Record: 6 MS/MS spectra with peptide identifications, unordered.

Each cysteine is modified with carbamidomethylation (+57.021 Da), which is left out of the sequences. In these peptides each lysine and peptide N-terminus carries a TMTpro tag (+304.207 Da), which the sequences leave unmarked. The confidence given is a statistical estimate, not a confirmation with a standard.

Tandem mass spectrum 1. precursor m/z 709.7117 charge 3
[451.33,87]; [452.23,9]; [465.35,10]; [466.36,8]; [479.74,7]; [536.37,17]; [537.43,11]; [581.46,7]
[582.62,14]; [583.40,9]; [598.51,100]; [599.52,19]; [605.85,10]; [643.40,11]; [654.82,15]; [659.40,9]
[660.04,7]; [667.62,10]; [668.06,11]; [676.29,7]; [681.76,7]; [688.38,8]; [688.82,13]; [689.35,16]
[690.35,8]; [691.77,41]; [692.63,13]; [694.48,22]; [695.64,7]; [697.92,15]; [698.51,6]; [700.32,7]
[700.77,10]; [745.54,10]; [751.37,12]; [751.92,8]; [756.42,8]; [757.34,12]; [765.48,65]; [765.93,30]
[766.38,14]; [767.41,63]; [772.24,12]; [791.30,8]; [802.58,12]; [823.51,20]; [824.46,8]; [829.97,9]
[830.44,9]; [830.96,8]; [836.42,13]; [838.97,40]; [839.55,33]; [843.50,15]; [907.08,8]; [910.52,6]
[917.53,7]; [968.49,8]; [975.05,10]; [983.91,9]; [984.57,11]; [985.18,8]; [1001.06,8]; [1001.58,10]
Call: YLIESGNEDGFFK
ID confidence: 0.99
Not ruled out: none in contention
Mass error: -2.3 ppm | Cleavages seen: 8 of 12 | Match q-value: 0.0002
Labelled peaks:
mz,ion
451.33,y1
452.23,y1 isotope
598.51,y2
599.52,y2 isotope
605.85,b8²⁺
691.77,b10²⁺
694.48,b3
695.64,b3 isotope
745.54,y3
756.42,b11-H2O²⁺
765.48,b11²⁺
802.58,y4
823.51,b4
824.46,b4 isotope
838.97,b12²⁺
910.52,b5
917.53,y5

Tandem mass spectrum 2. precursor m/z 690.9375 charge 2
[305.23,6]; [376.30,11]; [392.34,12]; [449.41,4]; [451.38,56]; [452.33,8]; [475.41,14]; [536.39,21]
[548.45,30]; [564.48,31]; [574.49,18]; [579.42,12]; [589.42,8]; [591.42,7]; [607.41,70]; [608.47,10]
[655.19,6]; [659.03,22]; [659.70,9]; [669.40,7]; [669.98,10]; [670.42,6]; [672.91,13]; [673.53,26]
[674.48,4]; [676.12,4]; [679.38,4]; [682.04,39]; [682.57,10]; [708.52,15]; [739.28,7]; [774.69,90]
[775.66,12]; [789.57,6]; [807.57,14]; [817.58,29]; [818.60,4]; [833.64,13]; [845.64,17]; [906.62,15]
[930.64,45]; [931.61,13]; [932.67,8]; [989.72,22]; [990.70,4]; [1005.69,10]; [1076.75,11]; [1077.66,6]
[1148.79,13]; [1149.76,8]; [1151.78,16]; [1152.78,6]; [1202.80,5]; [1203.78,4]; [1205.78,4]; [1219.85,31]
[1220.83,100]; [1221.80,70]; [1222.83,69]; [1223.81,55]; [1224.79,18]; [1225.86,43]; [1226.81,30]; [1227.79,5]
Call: SGSAPILK
ID confidence: 0.99
Not ruled out: none in contention
Mass error: -2.1 ppm | Cleavages seen: 6 of 7 | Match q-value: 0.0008
Labelled peaks:
mz,ion
392.34,b1
449.41,b2
451.38,y1
452.33,y1 isotope
536.39,b3
564.48,y2
579.42,a4
589.42,b4-H2O
607.41,b4
608.47,b4 isotope
682.04,precursor-H2O²⁺
774.69,y4
775.66,y4 isotope
789.57,a6
817.58,b6
818.60,b6 isotope
845.64,y5
930.64,b7
931.61,b7 isotope
989.72,y7
990.70,y7 isotope

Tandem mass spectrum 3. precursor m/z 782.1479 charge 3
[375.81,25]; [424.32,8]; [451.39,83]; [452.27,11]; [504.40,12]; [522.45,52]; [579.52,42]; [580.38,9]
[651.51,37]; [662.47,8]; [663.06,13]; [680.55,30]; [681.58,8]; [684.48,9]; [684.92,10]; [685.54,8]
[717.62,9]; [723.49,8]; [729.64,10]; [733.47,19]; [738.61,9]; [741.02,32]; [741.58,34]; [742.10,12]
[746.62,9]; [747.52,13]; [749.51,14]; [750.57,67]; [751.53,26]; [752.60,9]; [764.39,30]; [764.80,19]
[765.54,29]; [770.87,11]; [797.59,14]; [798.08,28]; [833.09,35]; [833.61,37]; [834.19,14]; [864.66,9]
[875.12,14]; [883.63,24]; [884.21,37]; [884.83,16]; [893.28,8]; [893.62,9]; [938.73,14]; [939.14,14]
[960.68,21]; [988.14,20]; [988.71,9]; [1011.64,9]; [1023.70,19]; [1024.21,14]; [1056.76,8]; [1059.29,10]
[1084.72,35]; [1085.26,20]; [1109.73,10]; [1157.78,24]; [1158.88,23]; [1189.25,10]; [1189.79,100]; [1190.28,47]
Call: GLLPEELTPLILATQK
ID confidence: 0.99
Not ruled out: none in contention
Mass error: -2.4 ppm | Cleavages seen: 8 of 15 | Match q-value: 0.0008
Labelled peaks:
mz,ion
451.39,y1
452.27,y1 isotope
579.52,y2 or b8²⁺
662.47,y3-H2O
680.55,y3
681.58,y3 isotope
684.48,b10²⁺
741.02,b11²⁺
751.53,y4
752.60,y4 isotope
797.59,b12²⁺
833.09,b13²⁺
864.66,y5
883.63,b14²⁺
938.73,b15-H2O²⁺
960.68,y6-NH3
1056.76,b7
1157.78,b8

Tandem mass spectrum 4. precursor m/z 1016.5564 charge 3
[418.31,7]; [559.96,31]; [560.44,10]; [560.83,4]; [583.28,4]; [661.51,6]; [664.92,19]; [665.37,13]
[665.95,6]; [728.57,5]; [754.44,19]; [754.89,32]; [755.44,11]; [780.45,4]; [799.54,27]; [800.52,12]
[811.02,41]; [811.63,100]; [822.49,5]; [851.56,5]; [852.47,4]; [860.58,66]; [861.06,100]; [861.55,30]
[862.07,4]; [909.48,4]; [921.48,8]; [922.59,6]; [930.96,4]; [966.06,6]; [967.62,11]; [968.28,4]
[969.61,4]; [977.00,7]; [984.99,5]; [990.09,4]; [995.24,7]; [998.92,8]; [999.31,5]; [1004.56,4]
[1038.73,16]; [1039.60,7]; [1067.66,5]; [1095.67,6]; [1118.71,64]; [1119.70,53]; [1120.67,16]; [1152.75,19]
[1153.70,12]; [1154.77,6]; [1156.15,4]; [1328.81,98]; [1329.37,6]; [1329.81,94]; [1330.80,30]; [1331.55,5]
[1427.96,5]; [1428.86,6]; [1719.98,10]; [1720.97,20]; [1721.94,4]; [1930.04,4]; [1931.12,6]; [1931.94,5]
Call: LFYAPAAGGPEELVPIPGNTNYAILR
ID confidence: 0.90
Not ruled out: none in contention
Mass error: +0.7 ppm | Cleavages seen: 11 of 25 | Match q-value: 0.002
Labelled peaks:
mz,ion
418.31,b1
559.96,y10²⁺
664.92,y12²⁺
728.57,b3
754.44,b12²⁺
799.54,b4
800.52,b4 isotope
811.02,b13²⁺
851.56,b14-H2O²⁺
860.58,b14²⁺
967.62,b6
968.28,y18-H2O²⁺
977.00,y18²⁺
1004.56,y9-NH3
1038.73,b7
1039.60,b7 isotope
1095.67,b8
1118.71,y10
1119.70,y10 isotope
1152.75,b9
1153.70,b9 isotope
1328.81,y12
1427.96,y13
1719.98,b14
1930.04,b16

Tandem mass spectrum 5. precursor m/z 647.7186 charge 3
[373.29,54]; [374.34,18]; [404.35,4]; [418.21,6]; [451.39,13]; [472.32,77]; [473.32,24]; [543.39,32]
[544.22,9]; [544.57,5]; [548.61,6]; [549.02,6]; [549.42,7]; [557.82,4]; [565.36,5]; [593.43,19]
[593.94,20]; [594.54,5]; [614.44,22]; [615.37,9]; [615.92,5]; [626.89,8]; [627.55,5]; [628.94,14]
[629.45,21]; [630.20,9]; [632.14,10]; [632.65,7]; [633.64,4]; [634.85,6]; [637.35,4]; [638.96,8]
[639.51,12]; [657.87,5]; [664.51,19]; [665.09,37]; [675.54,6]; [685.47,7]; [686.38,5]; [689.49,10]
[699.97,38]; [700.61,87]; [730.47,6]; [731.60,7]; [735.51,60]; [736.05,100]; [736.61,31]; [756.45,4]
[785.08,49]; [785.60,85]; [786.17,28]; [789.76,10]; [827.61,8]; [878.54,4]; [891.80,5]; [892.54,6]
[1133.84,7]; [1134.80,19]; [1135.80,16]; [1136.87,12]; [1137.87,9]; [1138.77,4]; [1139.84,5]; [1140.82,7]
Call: ASLLPQSLAAAAAVPTR
ID confidence: 0.99
Not ruled out: none in contention
Mass error: -2.0 ppm | Cleavages seen: 8 of 16 | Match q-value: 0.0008
Labelled peaks:
mz,ion
373.29,y3
374.34,y3 isotope
472.32,y4
473.32,y4 isotope
543.39,y5
544.22,y5 isotope
549.02,b8-H2O²⁺
593.43,b9²⁺
614.44,y6
615.37,y6 isotope
626.89,y13²⁺
628.94,b10²⁺
664.51,b11²⁺
685.47,y7
689.49,b4
699.97,b12²⁺
735.51,b13²⁺
756.45,y8
785.08,b14²⁺
827.61,y9

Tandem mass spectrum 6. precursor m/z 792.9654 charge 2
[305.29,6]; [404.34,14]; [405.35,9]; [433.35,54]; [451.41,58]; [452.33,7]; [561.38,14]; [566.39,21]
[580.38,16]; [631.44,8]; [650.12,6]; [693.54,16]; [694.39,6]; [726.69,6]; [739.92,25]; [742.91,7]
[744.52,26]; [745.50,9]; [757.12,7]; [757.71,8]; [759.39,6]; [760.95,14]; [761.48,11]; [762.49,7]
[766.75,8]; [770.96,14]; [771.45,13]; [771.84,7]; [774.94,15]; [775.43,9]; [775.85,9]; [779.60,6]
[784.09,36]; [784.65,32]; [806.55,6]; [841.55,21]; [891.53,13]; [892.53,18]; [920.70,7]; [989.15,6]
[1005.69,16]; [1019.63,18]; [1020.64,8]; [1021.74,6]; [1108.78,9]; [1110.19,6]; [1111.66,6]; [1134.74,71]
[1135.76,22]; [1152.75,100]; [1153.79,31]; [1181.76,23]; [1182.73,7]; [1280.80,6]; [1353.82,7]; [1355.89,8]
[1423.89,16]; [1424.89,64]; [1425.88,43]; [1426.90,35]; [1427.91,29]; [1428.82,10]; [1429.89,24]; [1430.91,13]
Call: VCTNIIEK
ID confidence: 0.99
Not ruled out: none in contention
Mass error: -2.5 ppm | Cleavages seen: 6 of 7 | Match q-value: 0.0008
Labelled peaks:
mz,ion
404.34,b1
433.35,y1-H2O
451.41,y1
452.33,y1 isotope
580.38,y2
693.54,y3
694.39,y3 isotope
761.48,b4-H2O
779.60,b4
784.09,precursor-H2O²⁺
806.55,y4
892.53,b5
920.70,y5
1005.69,b6
1134.74,b7
1135.76,b7 isotope
1181.76,y7
1182.73,y7 isotope

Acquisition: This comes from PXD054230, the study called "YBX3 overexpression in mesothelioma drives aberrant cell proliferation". Species: Homo sapiens. Recorded for this sample: material: cultured cells; extract: OOPS interface (RNA-bound proteins); mixed conditions: mesothelioma patient-derived cell lines 7T, 8T, 13T and healthy primary control cells. Enzyme used for proteolysis: trypsin. Instrument and fragmentation method: Orbitrap Fusion Lumos, CID. Low-resolution MS/MS; allow 0.5 m/z on fragment masses.